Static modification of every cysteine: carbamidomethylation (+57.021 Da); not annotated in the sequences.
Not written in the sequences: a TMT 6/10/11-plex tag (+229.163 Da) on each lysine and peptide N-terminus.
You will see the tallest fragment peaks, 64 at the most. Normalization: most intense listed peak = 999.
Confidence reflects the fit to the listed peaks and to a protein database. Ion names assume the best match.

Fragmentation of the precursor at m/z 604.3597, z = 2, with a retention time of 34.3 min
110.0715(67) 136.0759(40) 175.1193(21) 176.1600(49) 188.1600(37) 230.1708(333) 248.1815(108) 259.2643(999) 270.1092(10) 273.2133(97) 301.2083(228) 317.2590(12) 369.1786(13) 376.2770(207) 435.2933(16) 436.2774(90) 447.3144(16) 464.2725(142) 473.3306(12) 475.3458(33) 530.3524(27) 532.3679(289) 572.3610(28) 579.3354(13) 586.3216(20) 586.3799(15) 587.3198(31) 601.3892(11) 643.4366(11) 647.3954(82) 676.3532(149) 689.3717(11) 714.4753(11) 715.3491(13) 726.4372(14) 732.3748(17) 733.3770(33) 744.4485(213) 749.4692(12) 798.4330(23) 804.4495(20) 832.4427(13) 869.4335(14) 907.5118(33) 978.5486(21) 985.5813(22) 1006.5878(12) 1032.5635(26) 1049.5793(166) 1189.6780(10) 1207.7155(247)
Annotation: 376.2770 (y1 +K), 475.3458 (y2 +V), 532.3679 (y3 +G), 647.3954 (y4 +N[Deamidated]), 744.4485 (y5 +P), 907.5118 (y6 +Y), 301.2083 (b1 +A), 464.2725 (b2 +Y), 676.3532 (b4 +PN[Deamidated]), 733.3770 (b5 +G), 832.4427 (b6 +V), 273.2133 (a1), 436.2774 (a2), 804.4495 (a6), 1207.7155 (prec), 270.1092 (int PN[Deamidated]G), 369.1786 (int PN[Deamidated]GV), 136.0759 (imm(Y)), 230.1708 (intact tag)
Best hit: AYPN[Deamidated]GVK [secure]
Chemical formula: C50[13C]8H92N10[15N]2O15 | Error: +2.8 ppm | Share of listed intensity explained: 55% | Backbone bonds with an ion: 6 of 6 | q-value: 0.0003 | Taxon: Bacillus subtilis | Observed mass: 1206.705 Da

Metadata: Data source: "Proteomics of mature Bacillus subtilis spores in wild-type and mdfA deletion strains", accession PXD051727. Species: Bacillus subtilis PY79. Conditions of this sample: strain: PY79; material: mature spores; extract: high pH reversed-phase peptide fraction; fraction: 3. The protease used was trypsin. These spectra were measured on Orbitrap Fusion.